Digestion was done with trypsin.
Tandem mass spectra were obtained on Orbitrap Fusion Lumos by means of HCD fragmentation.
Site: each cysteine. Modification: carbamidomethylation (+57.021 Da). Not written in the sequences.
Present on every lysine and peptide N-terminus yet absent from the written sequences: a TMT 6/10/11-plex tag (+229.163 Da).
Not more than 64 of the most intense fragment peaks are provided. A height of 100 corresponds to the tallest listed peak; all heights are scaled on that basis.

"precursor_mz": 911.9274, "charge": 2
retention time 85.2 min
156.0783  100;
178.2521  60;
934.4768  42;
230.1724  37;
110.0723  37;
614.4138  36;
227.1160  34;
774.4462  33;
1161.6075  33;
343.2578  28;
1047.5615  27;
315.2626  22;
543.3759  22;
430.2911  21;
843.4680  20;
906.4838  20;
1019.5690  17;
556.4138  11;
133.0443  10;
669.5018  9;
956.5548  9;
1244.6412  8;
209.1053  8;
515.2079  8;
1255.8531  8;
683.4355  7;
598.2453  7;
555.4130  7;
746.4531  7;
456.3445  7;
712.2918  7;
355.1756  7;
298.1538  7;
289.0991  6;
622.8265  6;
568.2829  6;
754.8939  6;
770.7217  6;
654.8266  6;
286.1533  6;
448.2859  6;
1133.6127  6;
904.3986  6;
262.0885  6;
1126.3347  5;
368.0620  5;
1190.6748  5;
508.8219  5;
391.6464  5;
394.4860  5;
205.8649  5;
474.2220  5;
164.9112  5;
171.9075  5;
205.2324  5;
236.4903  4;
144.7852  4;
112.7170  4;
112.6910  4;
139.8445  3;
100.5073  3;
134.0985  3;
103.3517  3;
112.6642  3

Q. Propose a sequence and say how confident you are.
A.
* ISLACCLNM[Oxidation]CGAAH - 99%

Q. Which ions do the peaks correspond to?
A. immonium H = 110.0723, immonium C(cam) = 133.0443, y1 = 156.0783, y2-H2O = 209.1053, y2 = 227.1160, cleaved tag = 230.1724, int NM[Oxidation] = 262.0885, int CGA = 289.0991, y3 = 298.1538, a1 = 315.2626, b1 = 343.2578, y4 = 355.1756, b2 = 430.2911, y5 = 515.2079, b3 = 543.3759, y6-CH4SO = 598.2453, b4 = 614.4138, y7-CH4SO = 712.2918, a5 = 746.4531, b5 = 774.4462, a6 = 906.4838, b6 = 934.4768, a7 = 1019.5690, b7 = 1047.5615, a8 = 1133.6127, b8 = 1161.6075, b9-CH4SO = 1244.6412

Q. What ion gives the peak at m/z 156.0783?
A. The ion y1 gives the peak at m/z 156.0783; it corresponds to the last residue (H), charge 1+.

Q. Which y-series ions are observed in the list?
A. y1, y2, y3, y4 and y5.

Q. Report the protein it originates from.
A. Sulfite reductase, dissimilatory-type beta subunit (Dhaf_0253, B8G0Q2), residues 162 to 175.

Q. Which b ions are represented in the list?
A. b1, b2, b3, b4, b5, b6, b7 and b8.